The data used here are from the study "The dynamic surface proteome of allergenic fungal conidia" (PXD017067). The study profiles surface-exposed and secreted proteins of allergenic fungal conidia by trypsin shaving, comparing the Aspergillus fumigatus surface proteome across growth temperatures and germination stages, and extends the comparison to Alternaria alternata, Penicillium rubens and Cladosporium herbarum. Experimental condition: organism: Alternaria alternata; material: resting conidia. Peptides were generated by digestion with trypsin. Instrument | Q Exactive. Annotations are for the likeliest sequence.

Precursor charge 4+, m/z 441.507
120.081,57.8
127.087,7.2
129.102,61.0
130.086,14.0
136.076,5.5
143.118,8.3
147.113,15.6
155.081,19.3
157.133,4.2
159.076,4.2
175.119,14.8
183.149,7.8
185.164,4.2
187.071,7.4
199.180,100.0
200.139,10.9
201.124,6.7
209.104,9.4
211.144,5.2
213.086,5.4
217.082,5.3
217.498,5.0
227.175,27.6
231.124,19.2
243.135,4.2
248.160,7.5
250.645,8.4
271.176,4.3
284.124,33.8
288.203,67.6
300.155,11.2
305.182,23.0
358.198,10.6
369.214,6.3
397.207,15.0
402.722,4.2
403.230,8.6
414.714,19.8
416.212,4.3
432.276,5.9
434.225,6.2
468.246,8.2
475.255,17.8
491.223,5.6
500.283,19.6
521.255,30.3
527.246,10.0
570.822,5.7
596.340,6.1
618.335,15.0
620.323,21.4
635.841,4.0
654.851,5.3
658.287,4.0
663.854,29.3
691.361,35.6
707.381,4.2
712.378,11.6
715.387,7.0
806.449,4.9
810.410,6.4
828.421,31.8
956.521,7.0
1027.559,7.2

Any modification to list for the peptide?
No, none to report.

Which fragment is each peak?
147.113 -> y1+; 248.160 -> y2+; 305.182 -> y3+; 434.225 -> y4+; 521.255 -> y5+; 620.323 -> y6+; 691.361 -> y7+; 828.421 -> y8+; 414.714 -> y8++; 956.521 -> y9+; 1027.559 -> y10+; 570.822 -> y11++; 663.854 -> y13++; 712.378 -> y14++; 475.255 -> y14+++; 227.175 -> b2+; 129.102 -> y1-H2O+; 130.086 -> y1-NH3+; 416.212 -> y4-H2O+; 209.104 -> y4-NH3++; 810.410 -> y8-H2O+; 654.851 -> y13-H2O++; 199.180 -> a2+; 127.087 -> int PG-CO; 155.081 -> int PG; 159.076 -> int GT; 183.149 -> int LP-CO; 187.071 -> int GE; 200.139 -> int AK; 211.144 -> int LP; 217.082 -> int SE; 243.135 -> int EL; 284.124 -> int PGE; 300.155 -> int GEL; 397.207 -> int LPGE; 468.246 -> int PGELA; 596.340 -> int PGELAK

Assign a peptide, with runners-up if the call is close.
LILPGELAKHAVSEGTK (99%)